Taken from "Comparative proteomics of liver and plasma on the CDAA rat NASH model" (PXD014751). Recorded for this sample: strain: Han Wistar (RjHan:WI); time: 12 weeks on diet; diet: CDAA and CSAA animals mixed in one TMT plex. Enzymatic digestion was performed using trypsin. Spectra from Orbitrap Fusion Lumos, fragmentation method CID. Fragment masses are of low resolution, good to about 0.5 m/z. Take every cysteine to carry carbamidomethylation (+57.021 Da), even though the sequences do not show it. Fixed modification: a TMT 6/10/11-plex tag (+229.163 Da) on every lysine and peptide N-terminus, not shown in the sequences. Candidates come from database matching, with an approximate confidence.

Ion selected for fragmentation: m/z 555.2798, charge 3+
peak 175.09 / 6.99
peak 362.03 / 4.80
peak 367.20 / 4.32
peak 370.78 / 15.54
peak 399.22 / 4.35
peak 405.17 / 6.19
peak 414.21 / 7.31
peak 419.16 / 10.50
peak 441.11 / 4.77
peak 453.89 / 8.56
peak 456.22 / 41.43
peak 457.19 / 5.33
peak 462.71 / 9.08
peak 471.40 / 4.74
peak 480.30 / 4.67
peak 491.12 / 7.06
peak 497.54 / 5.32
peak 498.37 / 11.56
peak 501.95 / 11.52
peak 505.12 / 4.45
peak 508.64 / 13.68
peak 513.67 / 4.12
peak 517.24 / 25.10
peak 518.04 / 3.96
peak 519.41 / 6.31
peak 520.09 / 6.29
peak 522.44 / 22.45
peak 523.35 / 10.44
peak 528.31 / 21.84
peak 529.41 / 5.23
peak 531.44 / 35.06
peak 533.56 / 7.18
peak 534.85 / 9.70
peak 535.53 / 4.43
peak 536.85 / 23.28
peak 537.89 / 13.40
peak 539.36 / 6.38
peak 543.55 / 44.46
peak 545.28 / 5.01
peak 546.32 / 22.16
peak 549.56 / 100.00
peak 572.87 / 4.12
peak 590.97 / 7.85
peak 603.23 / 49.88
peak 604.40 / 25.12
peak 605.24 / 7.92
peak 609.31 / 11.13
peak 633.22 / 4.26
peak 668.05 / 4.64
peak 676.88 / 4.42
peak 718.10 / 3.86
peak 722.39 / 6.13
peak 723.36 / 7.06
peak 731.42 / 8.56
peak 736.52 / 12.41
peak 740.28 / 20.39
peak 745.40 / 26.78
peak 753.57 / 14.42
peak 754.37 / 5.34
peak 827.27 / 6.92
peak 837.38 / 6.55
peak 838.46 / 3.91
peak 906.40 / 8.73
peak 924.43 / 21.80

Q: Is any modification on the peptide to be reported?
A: No, there is none to report.

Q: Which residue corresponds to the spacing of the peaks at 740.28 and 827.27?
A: For a gap of 86.99, the match is serine (S), with residue mass 87.03.

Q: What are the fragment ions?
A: {"175.09": "y1", "399.22": "y3", "456.22": "y4", "603.23": "y5", "740.28": "y6", "370.78": "y6++", "827.27": "y7", "414.21": "y7++", "471.40": "y8++", "528.31": "y9++", "367.20": "b1", "480.30": "b2", "609.31": "b3", "723.36": "b4", "837.38": "b5", "419.16": "b5++", "924.43": "b6", "531.44": "b7++", "633.22": "b9++", "676.88": "b10++", "745.40": "b11++", "906.40": "b6-H2O", "453.89": "b6-H2O++", "522.44": "b7-H2O++", "736.52": "b11-H2O++", "549.56": "precursor-H2O+++", "457.19": "y4 isotope", "604.40": "y5 isotope", "838.46": "b5 isotope"}

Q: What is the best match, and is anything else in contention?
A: HLENNSHFGSHR 0.99